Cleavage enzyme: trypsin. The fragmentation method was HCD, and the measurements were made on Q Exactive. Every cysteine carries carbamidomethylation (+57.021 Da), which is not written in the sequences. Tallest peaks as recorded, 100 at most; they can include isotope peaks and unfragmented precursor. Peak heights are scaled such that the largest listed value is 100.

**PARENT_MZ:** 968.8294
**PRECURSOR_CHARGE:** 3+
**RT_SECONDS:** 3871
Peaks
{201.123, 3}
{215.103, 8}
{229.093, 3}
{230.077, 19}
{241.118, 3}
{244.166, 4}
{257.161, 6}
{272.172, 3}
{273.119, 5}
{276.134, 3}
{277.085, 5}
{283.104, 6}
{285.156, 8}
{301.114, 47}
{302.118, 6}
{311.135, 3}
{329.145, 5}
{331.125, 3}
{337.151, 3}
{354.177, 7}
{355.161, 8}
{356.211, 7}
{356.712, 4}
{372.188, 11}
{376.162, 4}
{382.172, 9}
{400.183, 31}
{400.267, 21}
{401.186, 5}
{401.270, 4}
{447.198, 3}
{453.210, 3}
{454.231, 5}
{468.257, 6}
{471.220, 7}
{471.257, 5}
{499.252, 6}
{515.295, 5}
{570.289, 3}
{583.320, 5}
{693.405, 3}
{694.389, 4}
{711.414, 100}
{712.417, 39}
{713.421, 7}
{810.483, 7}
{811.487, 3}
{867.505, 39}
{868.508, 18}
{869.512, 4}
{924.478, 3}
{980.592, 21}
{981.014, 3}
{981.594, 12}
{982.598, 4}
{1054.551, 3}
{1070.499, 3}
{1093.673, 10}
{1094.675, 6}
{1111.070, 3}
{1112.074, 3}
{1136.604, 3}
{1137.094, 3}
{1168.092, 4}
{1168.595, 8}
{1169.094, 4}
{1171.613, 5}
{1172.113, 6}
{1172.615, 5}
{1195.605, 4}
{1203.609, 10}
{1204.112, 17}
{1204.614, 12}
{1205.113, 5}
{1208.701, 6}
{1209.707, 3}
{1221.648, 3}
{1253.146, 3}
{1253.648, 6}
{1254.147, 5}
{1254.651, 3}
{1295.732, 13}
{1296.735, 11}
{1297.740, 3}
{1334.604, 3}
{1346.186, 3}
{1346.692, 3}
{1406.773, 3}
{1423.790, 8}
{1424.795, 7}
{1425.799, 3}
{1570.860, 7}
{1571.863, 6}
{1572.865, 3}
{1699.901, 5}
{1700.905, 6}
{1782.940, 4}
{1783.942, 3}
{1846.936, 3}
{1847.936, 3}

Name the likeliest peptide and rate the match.
VDGGAVANNFLM(ox)Q(deam)FQSDILGVPVDRPK
Confidence: firm

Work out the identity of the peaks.
215.103 b2 | 229.093 int. NN | 230.077 int. DGG | 244.166 y2 | 276.134 int. FQ | 277.085 int. M(ox)Q(deam) | 285.156 int. VAN | 301.114 int. DGGA | 302.118 int. DGGA M+1 | 311.135 b4-H2O | 329.145 b4 | 331.125 int. QSD | 356.211 y6^2+ | 356.712 y6^2+ M+1 | 372.188 a5 | 376.162 int. NNF | 382.172 b5-H2O | 400.183 b5 | 400.267 y3 | 401.186 b5 M+1 | 401.270 y3 M+1 | 447.198 int. ANNF | 468.257 int. PVDR | 471.257 a6 | 499.252 b6 | 515.295 y4 | 570.289 b7 | 693.405 y6-H2O | 694.389 y6-NH3 | 711.414 y6 | 712.417 y6 M+1 | 713.421 y6 M+2 | 810.483 y7 | 811.487 y7 M+1 | 867.505 y8 | 868.508 y8 M+1 | 869.512 y8 M+2 | 980.592 y9 | 981.594 y9 M+1 | 982.598 y9 M+2 | 1093.673 y10 | 1094.675 y10 M+1 | 1111.070 y19^2+ | 1168.092 y20^2+ | 1168.595 y20^2+ M+1 | 1169.094 y20^2+ M+2 | 1171.613 y21-CH4SO^2+ | 1172.113 y21-CH4SO^2+ M+1 | 1172.615 y21-CH4SO^2+ M+2 | 1203.609 y21^2+ | 1204.112 y21^2+ M+1 | 1204.614 y21^2+ M+2 | 1205.113 y21^2+ M+3 | 1208.701 y11 | 1209.707 y11 M+1 | 1253.146 y22^2+ | 1253.648 y22^2+ M+1 | 1254.147 y22^2+ M+2 | 1254.651 y22^2+ M+3 | 1295.732 y12 | 1296.735 y12 M+1 | 1297.740 y12 M+2 | 1334.604 b13 | 1406.773 y13-NH3 | 1423.790 y13 | 1424.795 y13 M+1 | 1425.799 y13 M+2 | 1570.860 y14 | 1571.863 y14 M+1 | 1572.865 y14 M+2 | 1699.901 y15 | 1700.905 y15 M+1 | 1782.940 y16-CH4SO | 1783.942 y16-CH4SO M+1 | 1846.936 y16 | 1847.936 y16 M+1

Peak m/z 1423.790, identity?
Identity of m/z 1423.790: y13 - the last 13 residues (QSDILGVPVDRPK), charge 1+.

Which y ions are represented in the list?
y2, y3, y4, y6, y7, y8, y9, y10, y11, y12, y13, y14, y15, y16, y19, y20, y21 and y22.